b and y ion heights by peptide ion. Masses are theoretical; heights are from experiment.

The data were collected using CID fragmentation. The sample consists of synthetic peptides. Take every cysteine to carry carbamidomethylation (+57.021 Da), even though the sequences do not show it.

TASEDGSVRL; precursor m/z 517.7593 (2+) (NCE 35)
  173.0921 (240) = b2
  260.1241 (60) = b3
  288.2030 (180) = y2
  387.2714 (110) = y3
  388.2009 (30) = y7 2+
  389.1667 (90) = b4
  431.7169 (360) = y8 2+
  452.2120 (589) = b9 2+
  467.2354 (70) = y9 2+
  474.3035 (100) = y4
  504.1936 (170) = b5
  531.3250 (350) = y5
  561.2151 (20) = b6
  646.3519 (470) = y6
  648.2471 (40) = b7
  747.3156 (30) = b8
  775.3945 (190) = y7
  862.4265 (999) = y8
  903.4166 (30) = b9
  933.4636 (10) = y9

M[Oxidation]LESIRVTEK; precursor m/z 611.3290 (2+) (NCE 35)
  261.1267 (258) = b2
  276.1554 (202) = y2
  316.6899 (11) = y5 2+
  373.6969 (22) = b6 2+
  377.2031 (168) = y3
  390.1693 (494) = b3
  416.7480 (34) = y7 2+
  423.2311 (34) = b7 2+
  473.7549 (45) = b8 2+
  476.2715 (157) = y4
  477.2014 (112) = b4
  481.2693 (247) = y8 2+
  537.8113 (112) = y9 2+
  538.2762 (135) = b9 2+
  590.2854 (180) = b5
  632.3726 (483) = y5
  745.4567 (157) = y6
  746.3865 (370) = b6
  832.4887 (876) = y7
  845.4550 (292) = b7
  946.5026 (348) = b8
  961.5313 (999) = y8
  1074.6154 (146) = y9
  1075.5452 (898) = b9

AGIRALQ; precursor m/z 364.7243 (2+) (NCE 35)
  129.0659 (40) = b2
  147.0764 (420) = y1
  242.1499 (30) = b3
  260.1605 (80) = y2
  291.6897 (60) = b6 2+
  300.6950 (120) = y5 2+
  329.2057 (80) = y6 2+
  331.1976 (40) = y3
  398.2510 (80) = b4
  469.2881 (100) = b5
  487.2987 (190) = y4
  582.3722 (999) = b6
  600.3828 (110) = y5
  657.4042 (50) = y6

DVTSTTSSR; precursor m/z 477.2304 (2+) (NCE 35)
  175.1190 (91) = y1
  215.1026 (345) = b2
  262.1510 (54) = y2
  316.1503 (200) = b3
  349.1830 (127) = y3
  370.1827 (200) = y7 2+
  403.1823 (54) = b4
  419.7169 (36) = y8 2+
  450.2307 (327) = y4
  504.2300 (36) = b5
  551.2784 (182) = y5
  605.2777 (54) = b6
  638.3104 (309) = y6
  692.3098 (18) = b7
  739.3581 (999) = y7
  779.3417 (18) = b8

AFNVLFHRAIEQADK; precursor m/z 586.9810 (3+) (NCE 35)
  219.1128 (40) = b2
  262.1397 (20) = y2
  333.1768 (70) = y3
  432.2242 (50) = b4
  461.2354 (20) = y4
  465.7538 (60) = y8 2+
  493.2720 (60) = b8 2+
  528.7905 (60) = b9 2+
  534.2833 (80) = y9 2+
  545.3082 (30) = b5
  607.8174 (280) = y10 2+
  649.8538 (40) = b11 2+
  664.3595 (589) = y11 2+
  692.3766 (20) = b6
  703.3621 (30) = y6
  713.8937 (310) = y12 2+
  749.4017 (30) = b13 2+
  770.9152 (999) = y13 2+
  774.3992 (60) = y7
  806.9152 (170) = b14 2+
  829.4355 (20) = b7
  844.4493 (40) = y14 2+

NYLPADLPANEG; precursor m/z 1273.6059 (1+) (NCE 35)
  487.2147 (300) = y5
  488.2504 (20) = b4
  600.2988 (120) = y6
  674.3144 (30) = b6
  715.3257 (20) = y7
  786.3629 (20) = y8
  787.3985 (280) = b7
  883.4156 (999) = y9
  884.4512 (50) = b8
  955.4883 (40) = b9
  996.4996 (250) = y10
  1069.5312 (80) = b10
  1159.5630 (30) = y11
  1198.5739 (280) = b11

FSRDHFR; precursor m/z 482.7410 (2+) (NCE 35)
  175.1190 (140) = y1
  235.1077 (20) = b2
  322.1874 (70) = y2
  365.6908 (30) = y5 2+
  391.2088 (70) = b3
  395.6852 (70) = b6 2+
  409.2068 (140) = y6 2+
  459.2463 (999) = y3
  506.2358 (919) = b4
  574.2732 (90) = y4
  643.2947 (80) = b5
  790.3631 (170) = b6

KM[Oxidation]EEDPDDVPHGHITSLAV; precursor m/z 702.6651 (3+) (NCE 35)
  373.6549 (22) = b6 2+
  490.2871 (22) = y5
  516.2853 (89) = y10 2+
  538.2161 (67) = b9 2+
  565.8195 (111) = y11 2+
  586.7424 (67) = b10 2+
  603.3712 (111) = y6
  623.3329 (89) = y12 2+
  649.2498 (444) = b5
  655.2719 (67) = b11 2+
  680.8464 (44) = y13 2+
  729.3728 (378) = y14 2+
  752.3121 (111) = b13 2+
  797.4516 (22) = y8
  808.8541 (222) = b14 2+
  851.4076 (44) = y16 2+
  859.3779 (266) = b15 2+
  861.3295 (111) = b7
  902.8940 (444) = b16 2+
  915.9288 (22) = y17 2+
  959.4360 (999) = b17 2+
  976.3564 (244) = b8
  989.4465 (200) = y18 2+
  994.9545 (577) = b18 2+
  1031.5632 (89) = y10
  1075.4248 (111) = b9

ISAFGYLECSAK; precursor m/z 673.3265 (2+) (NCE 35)
  201.1234 (30) = b2
  218.1499 (10) = y2
  272.1605 (60) = b3
  305.1819 (50) = y3
  419.2289 (80) = b4
  465.2126 (210) = y4
  476.2504 (40) = b5
  537.7499 (120) = y9 2+
  573.2684 (300) = y10 2+
  594.2552 (370) = y5
  616.7844 (80) = y11 2+
  639.3137 (130) = b6
  707.3392 (490) = y6
  752.3978 (80) = b7
  870.4026 (360) = y7
  881.4404 (70) = b8
  927.4241 (999) = y8
  1041.4709 (30) = b9
  1074.4924 (360) = y9
  1128.5031 (20) = b10
  1145.5295 (270) = y10
  1199.5402 (40) = b11
  1232.5616 (100) = y11

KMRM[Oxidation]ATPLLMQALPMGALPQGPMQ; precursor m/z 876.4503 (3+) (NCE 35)
  375.1697 (20) = y3
  432.1911 (60) = y4
  473.2541 (20) = b8 2+
  529.7961 (40) = b9 2+
  595.3163 (70) = b10 2+
  657.3025 (380) = y6
  659.3456 (90) = b11 2+
  694.8642 (80) = b12 2+
  735.3640 (50) = b6
  751.4062 (450) = b13 2+
  770.3865 (70) = y7
  799.9326 (40) = b14 2+
  832.4168 (20) = b7
  841.4236 (40) = y8
  865.4528 (80) = b15 2+
  893.9636 (20) = b16 2+
  898.4451 (20) = y9
  929.4821 (140) = b17 2+
  945.5009 (20) = b8
  986.0242 (999) = b18 2+
  1029.4856 (20) = y10
  1034.5505 (50) = b19 2+
  1058.5850 (20) = b9
  1098.5798 (300) = b20 2+
  1126.5383 (440) = y11
  1175.6169 (20) = b22 2+
  1184.6040 (20) = y22 2+
  1189.6254 (10) = b10
  1239.6224 (50) = y12
  1241.1372 (170) = b23 2+
  1250.1243 (10) = y23 2+
  1310.6595 (30) = y13
  1438.7181 (30) = y14
  1569.7585 (20) = y15

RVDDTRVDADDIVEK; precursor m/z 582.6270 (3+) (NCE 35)
  276.1554 (35) = y2
  371.2037 (46) = b3
  372.1934 (23) = b6 2+
  375.2238 (23) = y3
  479.2411 (116) = b8 2+
  486.2307 (801) = b4
  488.3079 (116) = y4
  572.2731 (81) = b10 2+
  603.3348 (46) = y5
  629.7866 (256) = b11 2+
  630.8251 (999) = y11 2+
  686.3286 (174) = b12 2+
  688.3386 (23) = y12 2+
  735.8628 (209) = b13 2+
  789.3989 (46) = y7
  800.3841 (221) = b14 2+